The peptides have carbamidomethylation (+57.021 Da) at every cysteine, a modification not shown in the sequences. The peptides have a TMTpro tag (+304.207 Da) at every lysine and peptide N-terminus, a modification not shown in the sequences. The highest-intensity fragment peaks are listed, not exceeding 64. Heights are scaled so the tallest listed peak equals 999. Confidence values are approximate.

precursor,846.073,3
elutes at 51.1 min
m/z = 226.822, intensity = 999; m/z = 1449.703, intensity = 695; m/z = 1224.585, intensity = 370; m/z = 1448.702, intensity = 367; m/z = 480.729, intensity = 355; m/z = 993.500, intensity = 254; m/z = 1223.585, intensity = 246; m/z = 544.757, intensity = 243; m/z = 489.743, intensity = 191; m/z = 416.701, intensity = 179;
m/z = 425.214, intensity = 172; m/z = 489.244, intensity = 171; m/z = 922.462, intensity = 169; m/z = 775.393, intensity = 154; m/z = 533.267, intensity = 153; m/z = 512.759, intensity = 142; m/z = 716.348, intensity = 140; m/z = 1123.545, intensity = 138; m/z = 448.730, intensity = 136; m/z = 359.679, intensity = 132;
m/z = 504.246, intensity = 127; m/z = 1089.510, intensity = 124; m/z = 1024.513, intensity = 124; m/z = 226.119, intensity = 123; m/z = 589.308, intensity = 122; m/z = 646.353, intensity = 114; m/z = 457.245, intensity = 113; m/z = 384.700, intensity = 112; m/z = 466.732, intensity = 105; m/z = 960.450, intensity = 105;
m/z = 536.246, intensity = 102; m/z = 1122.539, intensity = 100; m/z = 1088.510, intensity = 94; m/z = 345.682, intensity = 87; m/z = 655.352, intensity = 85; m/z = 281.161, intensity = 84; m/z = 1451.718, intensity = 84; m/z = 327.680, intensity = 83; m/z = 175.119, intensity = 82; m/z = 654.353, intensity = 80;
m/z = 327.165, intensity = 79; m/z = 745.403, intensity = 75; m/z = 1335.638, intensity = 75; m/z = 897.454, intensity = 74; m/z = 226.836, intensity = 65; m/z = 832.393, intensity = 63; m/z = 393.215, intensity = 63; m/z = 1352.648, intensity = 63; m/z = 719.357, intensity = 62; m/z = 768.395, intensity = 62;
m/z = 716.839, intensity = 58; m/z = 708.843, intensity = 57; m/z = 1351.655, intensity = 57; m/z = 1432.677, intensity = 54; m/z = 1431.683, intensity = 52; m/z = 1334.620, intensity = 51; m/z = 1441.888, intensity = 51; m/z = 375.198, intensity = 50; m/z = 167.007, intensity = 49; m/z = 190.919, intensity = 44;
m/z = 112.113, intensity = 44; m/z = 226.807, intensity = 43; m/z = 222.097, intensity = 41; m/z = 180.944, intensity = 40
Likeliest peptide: M[Oxidation]HENQQPQTEAFELSAAER
Reliability: 0.99
Other contenders: n/a
Backbone bonds with an ion: 15 of 18; Precursor neutral mass: 2535.197 Da
Assigned peaks:
- y1, 175.119
- y3, 375.198
- y5, 533.267
- y6, 646.353
- y7, 775.393
- y8, 922.462
- y9, 993.500
- y10, 1122.539
- y11, 1223.585
- y12, 1351.655
- y13, 1448.702
- b2, 589.308
- b3^2, 359.679
- b4, 832.393
- b4^2, 416.701
- b5, 960.450
- b5^2, 480.729
- b6, 1088.510
- b6^2, 544.757
- y12-NH3, 1334.620
- y13-NH3, 1431.683
- b3-CH4SO, 654.353
- b4-CH4SO, 768.395
- b6-CH4SO, 1024.513
- b6-NH3^2, 536.246
- internal PQT, 327.165
- b6 13C, 1089.510
- y10 13C, 1123.545
- y11 13C, 1224.585
- y12 13C, 1352.648
- y13-NH3 13C, 1432.677

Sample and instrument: Peptides were generated by digestion with trypsin. What were the spectra measured on? Orbitrap Fusion Lumos.